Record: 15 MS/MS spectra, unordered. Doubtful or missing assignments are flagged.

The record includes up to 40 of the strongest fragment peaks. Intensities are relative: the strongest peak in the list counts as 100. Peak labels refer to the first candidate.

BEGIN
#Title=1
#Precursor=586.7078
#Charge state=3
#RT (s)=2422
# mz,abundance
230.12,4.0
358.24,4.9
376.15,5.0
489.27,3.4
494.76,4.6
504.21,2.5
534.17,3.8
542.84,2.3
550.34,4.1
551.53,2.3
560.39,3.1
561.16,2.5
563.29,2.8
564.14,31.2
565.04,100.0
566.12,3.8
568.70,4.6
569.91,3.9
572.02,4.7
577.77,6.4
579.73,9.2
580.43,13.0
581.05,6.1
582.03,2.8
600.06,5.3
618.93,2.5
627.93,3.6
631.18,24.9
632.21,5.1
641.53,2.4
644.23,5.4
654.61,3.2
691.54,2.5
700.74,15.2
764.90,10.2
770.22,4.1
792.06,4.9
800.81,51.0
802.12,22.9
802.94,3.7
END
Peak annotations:
y1	376.15
y5(2+)	494.76
y3	534.17
b6(2+)	564.14
y7(2+)	579.73
b3	600.06
y4	631.18
y4 iso1	632.21
y8(2+)	644.23
y9(2+)	700.74
b5	770.22
Peptide: (tmt)-QLEGLK(tmt)PGTK(tmt)
Match confidence: 0.99
Precursor error: -0.2 ppm
Bonds covered: 7 of 9
Protein match: Pogo transposable element with ZNF domain (Pogz, Q8BZH4)
Position in protein: 675-684

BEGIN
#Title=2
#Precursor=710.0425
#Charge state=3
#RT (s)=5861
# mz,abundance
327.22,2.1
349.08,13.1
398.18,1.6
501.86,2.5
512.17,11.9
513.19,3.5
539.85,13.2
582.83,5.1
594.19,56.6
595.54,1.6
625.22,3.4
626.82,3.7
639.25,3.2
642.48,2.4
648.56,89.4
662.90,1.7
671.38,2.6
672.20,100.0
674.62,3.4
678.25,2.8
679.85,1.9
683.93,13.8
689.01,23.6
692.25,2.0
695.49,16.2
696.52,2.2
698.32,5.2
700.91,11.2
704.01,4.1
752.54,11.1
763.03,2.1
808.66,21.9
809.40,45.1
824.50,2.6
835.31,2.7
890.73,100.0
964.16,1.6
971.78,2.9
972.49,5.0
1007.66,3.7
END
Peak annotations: no assignments
Peptide: unknown

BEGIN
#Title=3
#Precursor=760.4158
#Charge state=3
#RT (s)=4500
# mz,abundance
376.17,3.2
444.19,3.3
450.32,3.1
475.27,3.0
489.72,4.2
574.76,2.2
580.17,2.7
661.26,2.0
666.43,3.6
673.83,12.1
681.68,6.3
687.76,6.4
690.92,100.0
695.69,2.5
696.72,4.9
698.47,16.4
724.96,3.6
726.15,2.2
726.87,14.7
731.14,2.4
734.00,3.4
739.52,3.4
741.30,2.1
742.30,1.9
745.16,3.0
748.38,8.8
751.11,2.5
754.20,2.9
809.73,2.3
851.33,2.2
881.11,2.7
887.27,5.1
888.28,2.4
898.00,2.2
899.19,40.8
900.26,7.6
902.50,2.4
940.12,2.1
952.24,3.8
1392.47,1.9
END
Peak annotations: no assignments
Peptide: none found

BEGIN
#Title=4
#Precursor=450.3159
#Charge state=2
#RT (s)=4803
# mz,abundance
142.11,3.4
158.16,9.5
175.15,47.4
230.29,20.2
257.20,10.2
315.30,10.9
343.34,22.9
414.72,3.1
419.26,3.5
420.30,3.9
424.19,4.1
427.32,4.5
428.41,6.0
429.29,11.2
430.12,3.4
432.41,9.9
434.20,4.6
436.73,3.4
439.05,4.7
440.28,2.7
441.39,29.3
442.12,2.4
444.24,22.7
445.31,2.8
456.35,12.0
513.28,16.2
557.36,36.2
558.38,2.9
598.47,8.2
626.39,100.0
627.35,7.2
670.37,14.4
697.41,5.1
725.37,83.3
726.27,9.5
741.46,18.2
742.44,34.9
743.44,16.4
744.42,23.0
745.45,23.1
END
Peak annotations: no assignments
Peptide: no confident match

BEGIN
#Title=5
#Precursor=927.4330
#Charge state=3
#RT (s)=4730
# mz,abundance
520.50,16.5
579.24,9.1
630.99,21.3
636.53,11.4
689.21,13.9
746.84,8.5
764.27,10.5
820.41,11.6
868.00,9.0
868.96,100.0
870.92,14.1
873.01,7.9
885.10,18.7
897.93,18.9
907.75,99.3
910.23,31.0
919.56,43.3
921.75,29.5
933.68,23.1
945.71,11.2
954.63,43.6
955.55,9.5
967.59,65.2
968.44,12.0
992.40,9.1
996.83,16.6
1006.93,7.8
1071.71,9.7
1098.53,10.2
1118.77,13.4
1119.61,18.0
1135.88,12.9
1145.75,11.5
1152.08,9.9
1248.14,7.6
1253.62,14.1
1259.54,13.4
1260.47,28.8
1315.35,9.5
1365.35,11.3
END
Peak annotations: no assignments
Peptide: not identified

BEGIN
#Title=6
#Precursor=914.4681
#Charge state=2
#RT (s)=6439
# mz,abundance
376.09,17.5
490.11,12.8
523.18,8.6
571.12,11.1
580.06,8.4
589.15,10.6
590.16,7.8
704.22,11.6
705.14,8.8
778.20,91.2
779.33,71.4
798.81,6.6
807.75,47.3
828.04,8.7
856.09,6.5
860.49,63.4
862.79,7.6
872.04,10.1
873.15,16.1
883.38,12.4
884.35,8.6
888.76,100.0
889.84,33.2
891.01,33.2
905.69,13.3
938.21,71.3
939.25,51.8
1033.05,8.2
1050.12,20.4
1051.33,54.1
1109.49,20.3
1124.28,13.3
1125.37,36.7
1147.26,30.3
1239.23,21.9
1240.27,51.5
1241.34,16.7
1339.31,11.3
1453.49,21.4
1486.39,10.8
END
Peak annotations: no assignments
Peptide: none found

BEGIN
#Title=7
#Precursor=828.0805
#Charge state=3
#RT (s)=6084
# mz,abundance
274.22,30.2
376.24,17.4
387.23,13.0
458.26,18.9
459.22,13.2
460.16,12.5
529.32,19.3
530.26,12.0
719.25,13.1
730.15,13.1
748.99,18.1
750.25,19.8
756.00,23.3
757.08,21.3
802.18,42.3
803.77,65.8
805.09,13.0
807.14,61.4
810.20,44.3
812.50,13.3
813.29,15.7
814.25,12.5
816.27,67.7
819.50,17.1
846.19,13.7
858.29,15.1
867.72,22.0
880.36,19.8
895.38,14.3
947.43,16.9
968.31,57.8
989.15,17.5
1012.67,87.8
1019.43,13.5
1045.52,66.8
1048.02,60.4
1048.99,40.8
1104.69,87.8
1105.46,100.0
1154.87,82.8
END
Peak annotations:
y2	274.22
b10(2+)	719.25
b12-H2O(2+)	810.20
y6	846.19
b14(2+)	947.43
b16(2+)	1105.46
b17(2+)	1154.87
Peptide: (tmt)-FC(cam)EVEFQGPLSIQEEWVR
Match confidence: 0.50

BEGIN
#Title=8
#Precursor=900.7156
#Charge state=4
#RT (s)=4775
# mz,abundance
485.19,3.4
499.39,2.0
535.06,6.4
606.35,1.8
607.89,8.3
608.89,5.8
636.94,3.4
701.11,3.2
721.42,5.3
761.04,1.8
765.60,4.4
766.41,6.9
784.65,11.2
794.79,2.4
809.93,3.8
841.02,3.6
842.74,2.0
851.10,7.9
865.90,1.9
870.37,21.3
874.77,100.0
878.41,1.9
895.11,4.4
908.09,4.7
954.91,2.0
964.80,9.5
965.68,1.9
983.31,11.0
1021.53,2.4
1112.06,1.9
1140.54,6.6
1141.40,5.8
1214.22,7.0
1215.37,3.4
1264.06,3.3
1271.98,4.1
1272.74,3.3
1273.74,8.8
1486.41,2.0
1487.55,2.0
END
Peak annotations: no assignments
Peptide: unassigned

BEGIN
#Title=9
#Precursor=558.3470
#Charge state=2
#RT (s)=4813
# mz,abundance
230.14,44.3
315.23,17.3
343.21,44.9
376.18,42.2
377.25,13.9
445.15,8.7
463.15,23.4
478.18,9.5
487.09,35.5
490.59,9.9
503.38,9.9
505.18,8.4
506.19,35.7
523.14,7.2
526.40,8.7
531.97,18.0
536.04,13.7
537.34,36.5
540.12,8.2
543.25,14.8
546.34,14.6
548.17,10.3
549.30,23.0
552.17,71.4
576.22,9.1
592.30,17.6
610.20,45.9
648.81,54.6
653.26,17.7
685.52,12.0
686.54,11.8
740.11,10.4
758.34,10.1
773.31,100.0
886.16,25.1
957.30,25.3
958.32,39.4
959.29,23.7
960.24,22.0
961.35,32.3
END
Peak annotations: no assignments
Peptide: unidentified

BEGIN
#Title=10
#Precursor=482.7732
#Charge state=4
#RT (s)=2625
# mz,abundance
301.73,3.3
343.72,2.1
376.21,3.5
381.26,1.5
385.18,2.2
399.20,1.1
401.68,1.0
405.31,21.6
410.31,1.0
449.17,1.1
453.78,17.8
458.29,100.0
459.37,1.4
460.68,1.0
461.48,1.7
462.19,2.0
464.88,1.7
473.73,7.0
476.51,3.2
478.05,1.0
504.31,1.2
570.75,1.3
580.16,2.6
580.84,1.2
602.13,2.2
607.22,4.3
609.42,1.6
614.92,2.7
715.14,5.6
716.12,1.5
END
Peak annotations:
y4(2+)	385.18
y6(3+)	405.31
precursor-H3PO4(4+)	458.29
b7(2+)	580.16
y6(2+)	607.22
b5	715.14
b5 iso1	716.12
Peptide: (tmt)-VTDGISK(tmt)S(ph)PEK(tmt)
Match confidence: 0.60

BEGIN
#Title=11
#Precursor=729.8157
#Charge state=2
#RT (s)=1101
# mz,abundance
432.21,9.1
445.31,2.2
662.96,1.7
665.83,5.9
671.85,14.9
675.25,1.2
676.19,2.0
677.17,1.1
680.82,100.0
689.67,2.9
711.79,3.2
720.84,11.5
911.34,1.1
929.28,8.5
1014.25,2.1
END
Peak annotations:
y3	432.21
b2	445.31
precursor-H3PO4(2+)	680.82
precursor-H2O(2+)	720.84
b8-H3PO4	929.28
y9	1014.25
Peptide: (tmt)-SQPSSGSS(ph)PC(cam)R
Match confidence: 0.30
Alternative assignments: (tmt)-SQPSS(ph)GSSPC(cam)R, probability 0.10; (tmt)-SQPS(ph)SGSSPC(cam)R, probability 0.10; (tmt)-SQPSSGS(ph)SPC(cam)R, probability 0.05

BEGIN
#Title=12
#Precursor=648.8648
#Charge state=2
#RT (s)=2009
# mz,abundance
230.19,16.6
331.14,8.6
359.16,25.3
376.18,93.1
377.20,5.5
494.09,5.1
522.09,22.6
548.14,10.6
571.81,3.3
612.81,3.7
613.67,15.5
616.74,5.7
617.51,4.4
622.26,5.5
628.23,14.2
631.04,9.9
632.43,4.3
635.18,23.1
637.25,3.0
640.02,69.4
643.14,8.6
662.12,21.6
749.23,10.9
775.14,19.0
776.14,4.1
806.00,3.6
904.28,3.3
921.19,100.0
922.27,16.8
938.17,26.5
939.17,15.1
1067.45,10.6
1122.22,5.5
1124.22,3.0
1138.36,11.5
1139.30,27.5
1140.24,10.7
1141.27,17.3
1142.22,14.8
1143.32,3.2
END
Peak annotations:
a1	331.14
b1 or y1-NH3	359.16
y1	376.18
y1 iso1	377.20
a2	494.09
b2	522.09
y3	548.14
b3	635.18
precursor-H2O(2+)	640.02
y4	662.12
b4	749.23
y5	775.14
y5 iso1	776.14
b6-NH3	904.28
b6	921.19
b6 iso1	922.27
y6	938.17
y6 iso1	939.17
Peptide: (tmt)-EYINGDK(tmt)
Match confidence: 0.85
Precursor error: +1.8 ppm
Bonds covered: 5 of 6
Protein match: SWI/SNF-related matrix-associated actin-dependent regulator of chromatin subfamily D member 3 (Smarcd3, Q6P9Z1)
Position in protein: 303-309

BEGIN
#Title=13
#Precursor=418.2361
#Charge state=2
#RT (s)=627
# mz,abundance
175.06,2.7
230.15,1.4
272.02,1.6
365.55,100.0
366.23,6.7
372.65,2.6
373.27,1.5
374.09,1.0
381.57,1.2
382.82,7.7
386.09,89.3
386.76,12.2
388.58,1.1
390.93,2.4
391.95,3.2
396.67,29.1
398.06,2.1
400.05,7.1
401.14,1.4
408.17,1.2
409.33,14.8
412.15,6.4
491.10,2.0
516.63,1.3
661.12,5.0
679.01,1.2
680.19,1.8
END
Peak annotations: no assignments
Peptide: none found

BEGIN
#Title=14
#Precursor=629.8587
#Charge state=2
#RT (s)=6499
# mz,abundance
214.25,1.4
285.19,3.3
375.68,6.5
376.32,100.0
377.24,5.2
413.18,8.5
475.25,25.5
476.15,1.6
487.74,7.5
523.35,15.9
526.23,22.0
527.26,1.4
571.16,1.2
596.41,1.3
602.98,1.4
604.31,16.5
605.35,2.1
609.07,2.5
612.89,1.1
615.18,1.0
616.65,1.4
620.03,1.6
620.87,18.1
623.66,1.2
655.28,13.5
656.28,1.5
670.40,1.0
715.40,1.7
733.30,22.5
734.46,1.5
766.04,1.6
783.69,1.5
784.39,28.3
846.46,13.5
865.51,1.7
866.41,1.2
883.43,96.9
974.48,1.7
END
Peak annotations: no assignments
Peptide: unknown

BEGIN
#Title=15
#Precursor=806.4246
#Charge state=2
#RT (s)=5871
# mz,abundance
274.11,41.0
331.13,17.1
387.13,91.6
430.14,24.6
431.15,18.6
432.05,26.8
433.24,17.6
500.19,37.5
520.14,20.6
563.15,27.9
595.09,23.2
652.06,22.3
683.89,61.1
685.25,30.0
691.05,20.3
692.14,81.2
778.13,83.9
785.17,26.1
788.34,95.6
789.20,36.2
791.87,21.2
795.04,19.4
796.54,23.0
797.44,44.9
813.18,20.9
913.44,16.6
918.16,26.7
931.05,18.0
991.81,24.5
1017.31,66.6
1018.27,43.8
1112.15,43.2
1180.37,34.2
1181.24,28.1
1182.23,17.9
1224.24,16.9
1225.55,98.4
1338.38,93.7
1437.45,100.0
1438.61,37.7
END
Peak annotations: no assignments
Peptide: no peptide assigned

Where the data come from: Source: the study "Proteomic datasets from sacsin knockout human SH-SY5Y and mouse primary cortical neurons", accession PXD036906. Species of origin: Mus musculus. Digested with trypsin. Fragmented using CID. Fragment tolerance: 0.5 m/z.